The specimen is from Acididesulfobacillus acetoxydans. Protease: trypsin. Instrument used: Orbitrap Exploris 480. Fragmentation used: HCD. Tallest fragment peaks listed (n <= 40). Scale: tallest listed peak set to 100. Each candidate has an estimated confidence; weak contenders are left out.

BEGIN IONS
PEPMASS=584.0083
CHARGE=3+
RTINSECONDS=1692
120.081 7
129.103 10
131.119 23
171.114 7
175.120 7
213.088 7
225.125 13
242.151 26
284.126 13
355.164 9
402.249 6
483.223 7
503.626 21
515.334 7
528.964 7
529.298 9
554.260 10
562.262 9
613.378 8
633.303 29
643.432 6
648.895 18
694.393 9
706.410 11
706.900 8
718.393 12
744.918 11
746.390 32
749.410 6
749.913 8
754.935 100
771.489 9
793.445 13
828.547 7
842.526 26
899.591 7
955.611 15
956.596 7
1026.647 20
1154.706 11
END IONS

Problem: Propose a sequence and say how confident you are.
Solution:
1. IQPDAAQAIAQKLVQR | firm, 99%

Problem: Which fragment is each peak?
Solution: 175.120 -> y1 | 213.088 -> internal PD | 225.125 -> b2-17 | 242.151 -> b2 | 284.126 -> internal PDA | 355.164 -> internal PDAA | 402.249 -> y3 | 483.223 -> internal PDAAQ | 503.626 -> y14(3+) | 515.334 -> y4 | 554.260 -> internal PDAAQA | 613.378 -> y11(2+) | 643.432 -> y5 | 648.895 -> y12(2+) | 706.410 -> y13(2+) | 754.935 -> y14(2+) | 771.489 -> y6 | 842.526 -> y7 | 955.611 -> y8 | 1026.647 -> y9 | 1154.706 -> y10
Probable second peptide in the scan: RFEEALPTDAETAAAALKKAAR, 4+, precursor 583.32. Ions: 562.262 -> b4 | 633.303 -> b5 | 746.390 -> b6 | 828.547 -> y8